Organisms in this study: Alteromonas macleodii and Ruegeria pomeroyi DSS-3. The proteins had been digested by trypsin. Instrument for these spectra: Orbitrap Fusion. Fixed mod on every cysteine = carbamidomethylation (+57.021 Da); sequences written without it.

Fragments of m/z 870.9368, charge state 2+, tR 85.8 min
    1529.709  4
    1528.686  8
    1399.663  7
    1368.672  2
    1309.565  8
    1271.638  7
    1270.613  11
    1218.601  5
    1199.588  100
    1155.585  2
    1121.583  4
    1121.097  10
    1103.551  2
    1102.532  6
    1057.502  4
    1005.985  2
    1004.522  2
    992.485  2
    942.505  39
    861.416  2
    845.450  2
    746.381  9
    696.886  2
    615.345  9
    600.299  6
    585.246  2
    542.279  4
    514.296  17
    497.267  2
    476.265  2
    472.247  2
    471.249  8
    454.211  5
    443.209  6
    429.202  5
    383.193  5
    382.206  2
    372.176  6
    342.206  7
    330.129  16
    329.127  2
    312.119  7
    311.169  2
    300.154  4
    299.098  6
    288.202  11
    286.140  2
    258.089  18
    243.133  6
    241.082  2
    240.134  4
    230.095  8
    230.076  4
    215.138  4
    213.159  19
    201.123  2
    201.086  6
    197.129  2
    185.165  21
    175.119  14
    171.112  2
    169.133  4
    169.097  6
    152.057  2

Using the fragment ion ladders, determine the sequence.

Neutral precursor mass: 1739.859 Da, from m/z 870.9368 at charge 2+.

From the C-terminus, the y series, with water plus one proton (19.018) as its origin:
y1 175.119: +156.101 = R
y2 288.202: +113.083 = L/I
y4 514.296: +226.094 = possibly E + P
y5 615.345: +101.049 = T
y6 746.381: +131.036 = M
y7 845.450: +99.069 = V
y8 942.505: +97.055 = P
y9 1102.532: +160.027 = C(+57.02)
y10 1199.588: +97.056 = P
y11 1270.613: +71.025 = A
y12 1399.663: +129.050 = E
y13 1528.686: +129.023 = E
From the last y ion up to MH+: 212.18 = a stretch that the mass alone does not identify

b ladder, read from the N-terminal end, beginning with a proton (1.007):
b2 213.159: +212.152 = possibly L/I + V
b3 342.206: +129.047 = E
b4 471.249: +129.043 = E
b5 542.279: +71.030 = A

Partial sequence: [gap 212.152]EEAPCPVMT[gap 226.094]LR. Read L as L or I.

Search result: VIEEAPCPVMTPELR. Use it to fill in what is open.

- VI: calculated 212.152, observed 212.152
- PE: calculated 226.095, observed 226.094
The whole peptide comes to 1739.859 Da, against 1739.859 measured.

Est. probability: 0.99
Identified fragments: 175.12: y1 | 288.20: y2 | 514.30: y4 | 615.35: y5 | 746.38: y6 | 845.45: y7 | 942.51: y8 | 1102.53: y9 | 1199.59: y10 | 600.30: y10^2 | 1270.61: y11 | 1399.66: y12 | 1528.69: y13 | 213.16: b2 | 342.21: b3 | 471.25: b4 | 542.28: b5 | 497.27: y4-NH3 | 185.17: a2 | 169.10: internal-AP | 169.13: internal-PV-CO | 197.13: internal-PV | 201.09: internal-EA | 215.14: internal-IE-CO | 230.10: internal-PC-CO | 243.13: internal-IE | 258.09: internal-PC | 312.12: internal-EEA-H2O | 329.13: internal-APC | 330.13: internal-EEA | 372.18: internal-IEE | 443.21: internal-IEEA | 454.21: internal-PCPV